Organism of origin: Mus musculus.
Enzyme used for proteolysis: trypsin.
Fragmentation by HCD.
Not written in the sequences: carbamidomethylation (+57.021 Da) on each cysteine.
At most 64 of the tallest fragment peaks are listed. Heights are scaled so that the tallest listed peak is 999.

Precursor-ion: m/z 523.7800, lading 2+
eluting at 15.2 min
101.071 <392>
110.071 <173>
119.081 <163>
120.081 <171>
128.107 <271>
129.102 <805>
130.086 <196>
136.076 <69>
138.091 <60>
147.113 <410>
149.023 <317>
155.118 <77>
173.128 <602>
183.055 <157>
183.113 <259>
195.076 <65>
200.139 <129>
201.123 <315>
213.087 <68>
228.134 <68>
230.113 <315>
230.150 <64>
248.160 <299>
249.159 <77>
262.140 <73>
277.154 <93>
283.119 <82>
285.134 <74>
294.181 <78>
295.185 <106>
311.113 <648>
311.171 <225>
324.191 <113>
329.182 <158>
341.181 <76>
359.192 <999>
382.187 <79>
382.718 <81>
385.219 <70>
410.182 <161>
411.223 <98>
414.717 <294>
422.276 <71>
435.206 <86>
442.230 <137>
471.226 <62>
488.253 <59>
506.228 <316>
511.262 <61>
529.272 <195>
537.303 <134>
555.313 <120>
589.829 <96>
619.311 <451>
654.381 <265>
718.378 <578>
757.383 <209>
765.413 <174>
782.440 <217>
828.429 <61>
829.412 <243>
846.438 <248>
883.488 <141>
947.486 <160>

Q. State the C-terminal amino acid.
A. Lysine, written K.

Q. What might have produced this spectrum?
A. VTQVIM(ox)PDK
Estimated confidence: almost certain
Lower-ranked matches: none

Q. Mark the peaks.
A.
ion	m/z
y3	359.192
y1-H2O	129.102
a2	173.128
y6	718.378
y5	619.311
y1	147.113
imm. Q	101.071
y4	506.228
b2	201.123
TQ internal	230.113
y7-H2O 2+	414.717
y6-CH4SO	654.381
b2-H2O	183.113
y7	846.438
y7-NH3	829.412
b3-H2O	311.171
y7-CH4SO	782.440
y1-NH3	130.086
y8	947.486
b3	329.182
y8-CH4SO	883.488
y4-CH4SO	442.230
QV-CO internal	200.139
y5-CH4SO	555.313
b4-NH3	411.223
y3-H2O	341.181
y2	262.140
PD internal	213.087
QV internal	228.134
y7-H2O	828.429
QVIM(ox) internal	488.253

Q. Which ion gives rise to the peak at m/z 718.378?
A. Ion: y6. m/z: 718.378. Corresponds to the last 6 residues (VIMPDK), charge 1+.

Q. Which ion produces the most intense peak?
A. For m/z 359.192, the assignment is y3: the last 3 residues (PDK), charge 1+.

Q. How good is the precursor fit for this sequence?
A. With a calculated m/z of 523.7812, the error comes to -2.2 ppm.

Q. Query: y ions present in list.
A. y1, y2, y3, y4, y5, y6, y7 and y8.